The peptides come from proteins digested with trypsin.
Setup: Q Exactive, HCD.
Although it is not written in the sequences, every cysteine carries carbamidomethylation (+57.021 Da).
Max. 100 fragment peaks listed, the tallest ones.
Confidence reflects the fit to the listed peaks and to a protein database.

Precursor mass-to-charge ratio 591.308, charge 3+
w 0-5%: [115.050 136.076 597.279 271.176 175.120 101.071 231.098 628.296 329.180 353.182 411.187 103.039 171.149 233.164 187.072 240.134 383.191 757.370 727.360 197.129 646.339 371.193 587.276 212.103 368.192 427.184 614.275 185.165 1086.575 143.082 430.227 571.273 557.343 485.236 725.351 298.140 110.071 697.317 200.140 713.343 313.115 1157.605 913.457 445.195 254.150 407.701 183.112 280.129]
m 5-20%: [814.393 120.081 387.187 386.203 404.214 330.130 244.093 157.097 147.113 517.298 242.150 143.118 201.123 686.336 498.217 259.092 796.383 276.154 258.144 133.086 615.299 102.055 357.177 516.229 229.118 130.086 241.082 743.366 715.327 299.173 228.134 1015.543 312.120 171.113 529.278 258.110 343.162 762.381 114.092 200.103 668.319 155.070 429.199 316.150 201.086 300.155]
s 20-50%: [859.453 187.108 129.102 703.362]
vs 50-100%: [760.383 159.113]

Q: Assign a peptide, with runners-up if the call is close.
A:
- SVEEAVAAGVVGGEIQEK (99%)

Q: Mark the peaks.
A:
* 101.071 = imm. Q
* 102.055 = imm. E
* 115.050 = GG internal
* 129.102 = y1-H2O
* 130.086 = y1-NH3
* 143.082 = AA internal
* 143.118 = AV-CO internal
* 147.113 = y1
* 157.097 = GV internal
* 159.113 = a2
* 171.113 = AV internal
* 187.072 = GE internal
* 187.108 = b2
* 200.103 = AAG internal
* 201.086 = EA internal
* 201.123 = VE-CO internal
* 228.134 = AGV internal
* 229.118 = VE internal
* 231.098 = EE-CO internal
* 241.082 = EE-H2O internal
* 242.150 = IQ internal
* 244.093 = GGE internal
* 258.110 = QE internal
* 258.144 = y2-H2O
* 259.092 = EE internal
* 276.154 = y2
* 298.140 = b3-H2O
* 299.173 = VAAG internal
* 300.155 = EAV internal
* 312.120 = EEA-H2O internal
* 316.150 = b3
* 330.130 = EEA internal
* 343.162 = VGGE internal
* 353.182 = EIQ-H2O internal
* 357.177 = GGEI internal
* 371.193 = EIQ internal
* 386.203 = y3-H2O
* 387.187 = y3-NH3
* 404.214 = y3
* 427.184 = b4-H2O
* 429.199 = VEEA internal
* 430.227 = y8²⁺
* 445.195 = b4
* 498.217 = b5-H2O
* 516.229 = b5
* 517.298 = y4
* 529.278 = y16³⁺
* 615.299 = b6
* 646.339 = y5
* 668.319 = b7-H2O
* 686.336 = b7
* 703.362 = y6
* 743.366 = y7-NH3
* 757.370 = b8
* 760.383 = y7
* 796.383 = b9-H2O
* 814.393 = b9
* 859.453 = y8
* 913.457 = b10
* 1015.543 = y10
* 1086.575 = y11
* 1157.605 = y12